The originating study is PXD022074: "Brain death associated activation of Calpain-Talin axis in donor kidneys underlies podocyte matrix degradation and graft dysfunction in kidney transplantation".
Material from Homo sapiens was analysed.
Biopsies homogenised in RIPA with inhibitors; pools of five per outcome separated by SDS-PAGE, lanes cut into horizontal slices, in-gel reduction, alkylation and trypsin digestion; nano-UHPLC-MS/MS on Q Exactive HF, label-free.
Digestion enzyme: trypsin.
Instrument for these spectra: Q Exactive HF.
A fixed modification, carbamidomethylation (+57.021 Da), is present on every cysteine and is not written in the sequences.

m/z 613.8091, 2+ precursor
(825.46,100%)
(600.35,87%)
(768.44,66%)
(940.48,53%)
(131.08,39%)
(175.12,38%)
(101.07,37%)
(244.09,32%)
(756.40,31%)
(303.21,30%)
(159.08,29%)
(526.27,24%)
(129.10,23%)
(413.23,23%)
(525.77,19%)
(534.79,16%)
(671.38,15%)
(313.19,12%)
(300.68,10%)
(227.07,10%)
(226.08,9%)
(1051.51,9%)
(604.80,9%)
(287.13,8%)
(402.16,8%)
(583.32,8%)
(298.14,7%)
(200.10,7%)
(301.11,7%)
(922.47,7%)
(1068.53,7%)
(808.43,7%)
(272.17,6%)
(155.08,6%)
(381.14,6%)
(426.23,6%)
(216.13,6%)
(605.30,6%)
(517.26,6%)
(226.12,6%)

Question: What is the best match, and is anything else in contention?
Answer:
1. SAQDGPAPAEKR - 99%

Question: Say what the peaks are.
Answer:
* 101.07 = imm(Q)
* 131.08 = a2+
* 155.08 = GP internal
* 159.08 = b2+
* 175.12 = y1+
* 200.10 = AQ internal
* 226.12 = GPA internal
* 244.09 = QD internal
* 287.13 = b3+
* 298.14 = PAE internal
* 301.11 = QDG internal
* 303.21 = y2+
* 402.16 = b4+
* 413.23 = y8++
* 426.23 = PAEK internal
* 525.77 = y10-H2O++
* 526.27 = y10-NH3++
* 583.32 = y5-NH3+
* 600.35 = y5+
* 604.80 = precursor-H2O++
* 605.30 = precursor-NH3++
* 671.38 = y6+
* 768.44 = y7+
* 808.43 = y8-NH3+
* 825.46 = y8+
* 922.47 = y9-H2O+
* 940.48 = y9+
* 1051.51 = y10-NH3+

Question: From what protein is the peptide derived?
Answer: Zinc phosphodiesterase ELAC protein 2 (ELAC2, Q9BQ52), residues 466 to 477.

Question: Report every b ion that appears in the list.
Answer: b2, b3 and b4.

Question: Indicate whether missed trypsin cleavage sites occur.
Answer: Number missed: 1, directly after K11.

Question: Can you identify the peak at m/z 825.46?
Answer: At m/z 825.46: y8+, corresponding to the last 8 residues (GPAPAEKR), charge 1+.